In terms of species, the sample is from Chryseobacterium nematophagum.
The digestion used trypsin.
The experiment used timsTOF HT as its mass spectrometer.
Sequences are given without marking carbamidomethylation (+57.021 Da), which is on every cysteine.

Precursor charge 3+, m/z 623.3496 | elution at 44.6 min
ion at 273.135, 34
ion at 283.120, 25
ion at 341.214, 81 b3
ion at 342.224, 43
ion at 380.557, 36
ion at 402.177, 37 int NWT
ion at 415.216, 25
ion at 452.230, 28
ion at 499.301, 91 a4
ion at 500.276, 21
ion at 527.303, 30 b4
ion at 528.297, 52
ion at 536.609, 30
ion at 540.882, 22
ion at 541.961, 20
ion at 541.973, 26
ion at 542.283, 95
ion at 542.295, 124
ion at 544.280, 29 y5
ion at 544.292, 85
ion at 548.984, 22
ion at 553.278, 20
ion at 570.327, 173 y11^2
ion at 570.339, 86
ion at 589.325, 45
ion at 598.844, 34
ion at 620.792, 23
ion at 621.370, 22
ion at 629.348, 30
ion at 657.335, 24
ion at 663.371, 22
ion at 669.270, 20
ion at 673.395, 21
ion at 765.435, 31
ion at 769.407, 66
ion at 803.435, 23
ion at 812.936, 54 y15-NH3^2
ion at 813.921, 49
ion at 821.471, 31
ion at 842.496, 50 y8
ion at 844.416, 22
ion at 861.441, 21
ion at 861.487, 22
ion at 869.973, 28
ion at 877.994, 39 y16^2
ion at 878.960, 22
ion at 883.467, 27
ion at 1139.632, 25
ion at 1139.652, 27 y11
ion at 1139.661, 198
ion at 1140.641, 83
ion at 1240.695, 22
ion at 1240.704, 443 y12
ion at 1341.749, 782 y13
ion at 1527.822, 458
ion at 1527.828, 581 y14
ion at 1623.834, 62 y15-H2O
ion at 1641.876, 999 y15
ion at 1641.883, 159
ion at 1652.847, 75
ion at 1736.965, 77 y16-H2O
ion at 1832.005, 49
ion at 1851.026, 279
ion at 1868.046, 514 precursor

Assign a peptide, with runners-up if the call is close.
LINWTTPLSGIKPSANR
ID confidence: 0.99

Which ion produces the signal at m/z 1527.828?
m/z 1527.828 corresponds to y14, i.e. the last 14 residues (WTTPLSGIKPSANR), charge 1+.

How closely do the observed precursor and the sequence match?
From the calculated m/z, 623.3511, an error of -2.5 ppm follows.

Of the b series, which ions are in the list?
b3 and b4.

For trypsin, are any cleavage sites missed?
The peptide contains none.